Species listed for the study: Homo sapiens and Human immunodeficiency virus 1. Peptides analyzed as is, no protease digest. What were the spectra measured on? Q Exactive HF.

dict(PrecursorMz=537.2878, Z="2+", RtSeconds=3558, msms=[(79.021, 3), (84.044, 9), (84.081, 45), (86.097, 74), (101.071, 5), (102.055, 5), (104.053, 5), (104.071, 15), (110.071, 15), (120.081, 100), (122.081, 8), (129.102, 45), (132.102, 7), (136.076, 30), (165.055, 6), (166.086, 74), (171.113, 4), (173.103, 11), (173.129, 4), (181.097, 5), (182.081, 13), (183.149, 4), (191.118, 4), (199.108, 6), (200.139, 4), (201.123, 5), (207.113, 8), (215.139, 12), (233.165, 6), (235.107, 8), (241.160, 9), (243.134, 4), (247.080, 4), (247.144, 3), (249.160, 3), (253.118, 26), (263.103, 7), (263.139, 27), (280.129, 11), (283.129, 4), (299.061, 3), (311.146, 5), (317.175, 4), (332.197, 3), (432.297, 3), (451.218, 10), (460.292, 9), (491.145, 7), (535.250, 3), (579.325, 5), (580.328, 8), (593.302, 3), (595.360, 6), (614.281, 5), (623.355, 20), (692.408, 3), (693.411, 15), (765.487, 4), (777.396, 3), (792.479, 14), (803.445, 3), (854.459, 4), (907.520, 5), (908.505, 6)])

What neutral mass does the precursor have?
1072.561 Da, i.e. (m/z − 1.00728) × 2.

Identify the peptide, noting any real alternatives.
* KAFIYPTSF | 99%

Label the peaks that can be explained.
{"120.081": "imm. F", "166.086": "y1", "86.097": "imm. L/I", "84.081": "imm. K-17", "136.076": "imm. Y", "253.118": "y2", "623.355": "b5", "451.218": "y4", "460.292": "b4", "235.107": "y2-18", "595.360": "a5", "199.108": "int. PT", "614.281": "y5", "181.097": "int. PT-18", "200.139": "b2", "171.113": "int. PT-28", "803.445": "b7-18", "432.297": "a4", "332.197": "int. AFI"}